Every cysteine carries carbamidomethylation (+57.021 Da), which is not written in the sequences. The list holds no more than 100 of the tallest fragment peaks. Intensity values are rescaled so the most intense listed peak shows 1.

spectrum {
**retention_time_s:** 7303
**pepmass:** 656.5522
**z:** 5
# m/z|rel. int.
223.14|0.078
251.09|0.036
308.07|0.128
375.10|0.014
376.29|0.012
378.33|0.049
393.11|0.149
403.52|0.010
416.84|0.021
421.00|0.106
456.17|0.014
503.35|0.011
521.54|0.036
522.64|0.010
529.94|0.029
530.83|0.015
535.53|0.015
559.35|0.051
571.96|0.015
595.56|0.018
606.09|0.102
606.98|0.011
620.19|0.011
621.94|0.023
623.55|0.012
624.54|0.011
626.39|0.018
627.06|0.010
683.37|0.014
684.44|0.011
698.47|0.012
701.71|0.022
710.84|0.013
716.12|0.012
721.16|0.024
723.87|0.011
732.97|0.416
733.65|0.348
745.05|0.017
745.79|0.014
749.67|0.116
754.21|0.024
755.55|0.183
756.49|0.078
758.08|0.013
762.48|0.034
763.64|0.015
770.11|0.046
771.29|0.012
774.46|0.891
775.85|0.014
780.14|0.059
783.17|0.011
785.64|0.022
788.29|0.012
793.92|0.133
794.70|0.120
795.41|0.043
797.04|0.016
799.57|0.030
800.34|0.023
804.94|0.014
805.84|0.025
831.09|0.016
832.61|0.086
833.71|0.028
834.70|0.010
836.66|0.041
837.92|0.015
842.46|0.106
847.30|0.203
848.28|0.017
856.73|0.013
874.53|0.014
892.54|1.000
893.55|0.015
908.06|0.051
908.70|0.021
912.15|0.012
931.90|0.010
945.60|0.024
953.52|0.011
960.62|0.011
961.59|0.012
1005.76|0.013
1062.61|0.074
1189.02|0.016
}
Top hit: SVVLM(+15.99)SHLGRPDGVPMPDKYSLQPVAVELK (highly likely, 90%)
Mods: oxidation on M5 | Molecular formula: C146H240N38O43S2 | Precursor mass error: +1.3 ppm | Intensity explained: 37% | Bond coverage: 4 of 29 | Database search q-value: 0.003 | Neutral mass: 3277.725 Da
What each peak is: y7++ 378.33, y5 559.35, y16+++ 606.09, b14++ or b20+++ 732.97, y7 755.55, y7 M+1 756.49, y21-H2O+++ 774.46, b23+++ 842.46, b16++ 847.30, y16++ 908.06

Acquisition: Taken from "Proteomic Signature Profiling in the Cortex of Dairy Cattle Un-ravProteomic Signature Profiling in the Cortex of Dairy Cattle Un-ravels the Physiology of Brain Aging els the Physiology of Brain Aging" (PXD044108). Species sampled: Bos taurus. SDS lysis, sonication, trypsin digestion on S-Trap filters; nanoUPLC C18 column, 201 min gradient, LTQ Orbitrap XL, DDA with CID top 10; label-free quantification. Recorded for this sample: material: brain cortex; health: healthy; treatment: aged (16-24 years). Peptides were generated by digestion with trypsin. Fragmentation was carried out by CID. Fragment masses are of low resolution, good to about 0.5 m/z.